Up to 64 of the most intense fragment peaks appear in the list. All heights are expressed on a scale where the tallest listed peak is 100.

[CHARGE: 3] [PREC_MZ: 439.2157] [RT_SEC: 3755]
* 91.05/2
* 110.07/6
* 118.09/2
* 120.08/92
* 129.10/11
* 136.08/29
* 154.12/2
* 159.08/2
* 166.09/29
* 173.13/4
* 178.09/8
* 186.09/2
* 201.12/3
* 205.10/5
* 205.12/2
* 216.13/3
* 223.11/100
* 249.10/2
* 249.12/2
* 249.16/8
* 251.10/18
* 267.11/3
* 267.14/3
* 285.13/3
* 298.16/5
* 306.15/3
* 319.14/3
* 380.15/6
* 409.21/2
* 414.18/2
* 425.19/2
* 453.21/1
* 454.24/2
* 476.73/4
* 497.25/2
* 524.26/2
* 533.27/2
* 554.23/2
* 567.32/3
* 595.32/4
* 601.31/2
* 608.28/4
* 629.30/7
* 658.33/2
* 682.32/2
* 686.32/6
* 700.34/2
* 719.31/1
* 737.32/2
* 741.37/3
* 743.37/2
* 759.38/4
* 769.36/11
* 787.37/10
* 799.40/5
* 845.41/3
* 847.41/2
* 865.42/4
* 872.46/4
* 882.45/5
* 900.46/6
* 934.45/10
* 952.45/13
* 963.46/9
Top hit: SYISKEHFGTF
Assignment confidence: secure, 99%
Other candidates: n/a
Formula: C62H86N14O18
Calculated mass: 1314.6245 Da
Explained intensity: 71%
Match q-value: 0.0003
Protein: Small subunit processome component 20 homolog (UTP20, O75691)
Species: Homo sapiens
Observed mass: 1314.625 Da
Ions assigned: imm. H (110.07), imm. F (120.08), imm. Y (136.08), int GT (159.08), y1 (166.09), int IS-CO (173.13), int IS (201.12), int FG (205.10), int SK (216.13), a2 (223.11), int EH-H2O (249.10), y2-H2O (249.12), b2 (251.10), int EH (267.11), y2 (267.14), int HF (285.13), y3-H2O (306.15), int EHF (414.18), y4-H2O (453.21), y8++ (476.73), y9-H2O++ (524.26), y9++ (533.27), y5 (608.28), y6-H2O (719.31), y6 (737.32), b7 (845.41), y7-H2O (847.41), y7 (865.42), y8-H2O (934.45), y8 (952.45)

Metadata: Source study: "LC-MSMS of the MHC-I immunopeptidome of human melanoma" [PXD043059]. Species of origin: Homo sapiens. Recorded for this sample: extract: MHC class I immunoprecipitated peptides. The peptides went into the measurement without being digested by a protease. Spectrometer: orbitrap.